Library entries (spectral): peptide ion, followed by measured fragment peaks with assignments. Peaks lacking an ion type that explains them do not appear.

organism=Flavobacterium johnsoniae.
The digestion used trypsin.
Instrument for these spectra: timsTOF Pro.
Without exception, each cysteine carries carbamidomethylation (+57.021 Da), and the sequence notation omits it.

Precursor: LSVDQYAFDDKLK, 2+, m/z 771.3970
(282.179,7%) (b3-H2O);
(415.214,4%) (b4);
(430.193,3%) (int SVDQ);
(503.317,9%) (y4);
(555.285,3%) (y9-H2O²⁺);
(618.356,6%) (y5);
(662.832,3%) (y11-NH3²⁺);
(671.339,11%) (y11²⁺);
(689.330,2%) (b12-H2O²⁺);
(765.413,17%) (y6);
(836.451,25%) (y7);
(999.522,9%) (y8);
(1242.602,42%) (y10);
(1428.695,23%) (y12);
(1541.780,100%) (prec)
Assignment confidence: 99%

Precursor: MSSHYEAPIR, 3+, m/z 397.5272
(271.172,3%) (y2-NH3);
(293.114,3%) (int YE);
(367.247,4%) (y3-H2O);
(368.229,7%) (y3-NH3);
(385.256,17%) (y3);
(412.158,4%) (int HYE-H2O);
(430.174,3%) (int HYE);
(443.173,8%) (b4);
(443.235,19%) (y7²⁺);
(456.289,52%) (y4);
(585.334,72%) (y5);
(730.393,4%) (y6-H2O);
(748.399,100%) (y6);
(885.445,13%) (y7)
Assignment confidence: 99%

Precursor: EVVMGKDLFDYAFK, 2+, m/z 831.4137
(229.119,41%) (b2);
(294.175,61%) (y2);
(365.222,100%) (y3);
(459.225,37%) (b4);
(528.278,31%) (y4);
(667.820,79%) (y11²⁺);
(1000.491,19%) (y8-H2O);
(1019.513,27%) (b9);
(1134.550,44%) (b10);
(1203.601,41%) (y10);
(1316.625,23%) (y11-H2O);
(1334.636,35%) (y11)
Assignment confidence: 99%